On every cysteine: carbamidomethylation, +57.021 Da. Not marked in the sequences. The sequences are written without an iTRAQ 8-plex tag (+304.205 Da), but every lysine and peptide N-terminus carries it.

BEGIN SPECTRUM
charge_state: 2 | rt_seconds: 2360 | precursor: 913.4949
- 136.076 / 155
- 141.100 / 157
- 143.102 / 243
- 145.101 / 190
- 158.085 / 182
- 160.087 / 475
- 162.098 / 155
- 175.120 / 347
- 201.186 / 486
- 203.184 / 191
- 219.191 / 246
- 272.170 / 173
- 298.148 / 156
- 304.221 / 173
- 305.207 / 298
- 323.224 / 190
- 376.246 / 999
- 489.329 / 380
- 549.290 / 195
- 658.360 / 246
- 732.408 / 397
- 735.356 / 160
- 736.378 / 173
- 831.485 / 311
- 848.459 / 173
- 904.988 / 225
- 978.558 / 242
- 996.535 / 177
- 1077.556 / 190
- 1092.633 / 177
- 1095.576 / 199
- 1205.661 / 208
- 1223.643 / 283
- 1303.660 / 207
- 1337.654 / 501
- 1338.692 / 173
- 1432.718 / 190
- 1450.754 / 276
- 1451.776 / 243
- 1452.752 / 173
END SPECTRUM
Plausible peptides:
- ALNEVFIGESLSSR, 99%
Calculated mass: 1824.9888 Da; Intensity explained: 47%; Bond coverage: 9 of 13; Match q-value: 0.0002; Source protein: NAD kinase 2, mitochondrial (Nadk2, Q8C5H8); Protein positions: 262-275
Fragment assignments:
  376.246 b1
  1337.654 y12
  732.408 b4
  489.329 b2
  175.120 y1
  831.485 b5
  1223.643 y11
  1450.754 y13
  978.558 b6
  904.988 p-NH3^2+
  549.290 y5
  1432.718 y13-H2O
  1077.556 y10-NH3
  848.459 y8
  735.356 y7

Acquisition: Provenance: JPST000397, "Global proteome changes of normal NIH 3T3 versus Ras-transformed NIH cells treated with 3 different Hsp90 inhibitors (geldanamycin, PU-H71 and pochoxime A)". Taxon: Mus musculus. Experimental condition: material: cultured fibroblast cells; time: 24 h treatment; medium: DMEM with 10% fetal bovine serum; mixed in run: normal NIH-3T3 and Ras-transformed NIH-3T3 cells treated with vehicle (DMSO), geldanamycin, PU-H71 or pochoxime A. Proteolysis was carried out with trypsin. Tandem mass spectra were obtained on TripleTOF 5600.